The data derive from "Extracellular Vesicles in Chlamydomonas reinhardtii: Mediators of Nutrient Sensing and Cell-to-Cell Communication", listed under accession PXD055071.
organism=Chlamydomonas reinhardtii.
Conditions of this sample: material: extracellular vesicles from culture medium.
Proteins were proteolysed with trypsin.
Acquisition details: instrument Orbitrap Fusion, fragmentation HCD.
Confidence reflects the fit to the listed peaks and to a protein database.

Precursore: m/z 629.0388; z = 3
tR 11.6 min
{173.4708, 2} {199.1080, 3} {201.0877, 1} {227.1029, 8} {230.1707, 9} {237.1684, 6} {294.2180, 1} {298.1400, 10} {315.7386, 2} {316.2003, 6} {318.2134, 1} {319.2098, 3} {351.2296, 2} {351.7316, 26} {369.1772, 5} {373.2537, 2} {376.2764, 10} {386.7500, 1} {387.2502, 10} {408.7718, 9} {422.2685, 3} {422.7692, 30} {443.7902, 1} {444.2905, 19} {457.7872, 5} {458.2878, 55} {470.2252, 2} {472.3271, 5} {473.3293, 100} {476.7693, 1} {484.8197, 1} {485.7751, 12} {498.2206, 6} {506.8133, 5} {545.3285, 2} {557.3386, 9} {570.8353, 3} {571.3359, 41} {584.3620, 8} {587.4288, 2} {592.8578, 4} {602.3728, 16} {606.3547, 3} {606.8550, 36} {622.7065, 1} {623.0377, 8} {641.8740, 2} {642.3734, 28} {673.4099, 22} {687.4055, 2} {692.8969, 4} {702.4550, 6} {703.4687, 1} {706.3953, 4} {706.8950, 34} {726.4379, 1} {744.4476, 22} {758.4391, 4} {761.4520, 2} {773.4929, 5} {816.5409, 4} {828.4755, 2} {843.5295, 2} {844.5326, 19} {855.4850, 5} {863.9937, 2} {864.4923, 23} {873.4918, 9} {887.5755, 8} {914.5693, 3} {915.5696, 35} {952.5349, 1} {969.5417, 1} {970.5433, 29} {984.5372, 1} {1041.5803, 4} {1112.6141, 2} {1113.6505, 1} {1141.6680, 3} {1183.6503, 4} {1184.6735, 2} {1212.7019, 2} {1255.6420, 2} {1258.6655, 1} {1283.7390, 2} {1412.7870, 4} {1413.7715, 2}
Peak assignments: 376.2764 y1 +K[+229.1629], 473.3293 y2 +P, 237.1684 y2^2, 602.3728 y3 +E, 673.4099 y4 +A, 744.4476 y5 +A, 873.4918 y6 +E, 970.5433 y7 +P, 485.7751 y7^2, 1041.5803 y8 +A, 1112.6141 y9 +A, 1183.6503 y10 +A, 587.4288 b1 +[+229.1629]-K[+229.1629], 294.2180 b1^2, 702.4550 b2 +D, 351.7316 b2^2, 773.4929 b3 +A, 387.2502 b3^2, 844.5326 b4 +A, 422.7692 b4^2, 915.5696 b5 +A, 458.2878 b5^2, 506.8133 b6^2 +P, 1141.6680 b7 +E, 571.3359 b7^2, 1212.7019 b8 +A, 606.8550 b8^2, 1283.7390 b9 +A, 642.3734 b9^2, 1412.7870 b10 +E, 706.8950 b10^2, 584.3620 y3-H2O, 726.4379 y5-H2O, 855.4850 y6-H2O, 952.5349 y7-H2O, 476.7693 y7-H2O^2, 816.5409 a4, 887.5755 a5, 623.0377 precursor-H2O^3, 199.1080 int(PE-CO), 201.0877 int(EA), 227.1029 int(PE), 298.1400 int(APE), 369.1772 int(AAPE), 498.2206 int(PEAAE), 230.1707 tag ion
Best candidate: [+229.1629]-K[+229.1629]DAAAPEAAEPK[+229.1629] (secure)
PTMs: a TMT 6/10/11-plex tag on the N-terminus, a TMT 6/10/11-plex tag on K1 and a TMT 6/10/11-plex tag on K12
Calculated monoisotopic mass: 1884.0925 Da
Precursor error: +1.1 ppm
Share of listed intensity explained: 82%
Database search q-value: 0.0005
Neutral mass: 1884.095 Da
Order not shown by the fragments: none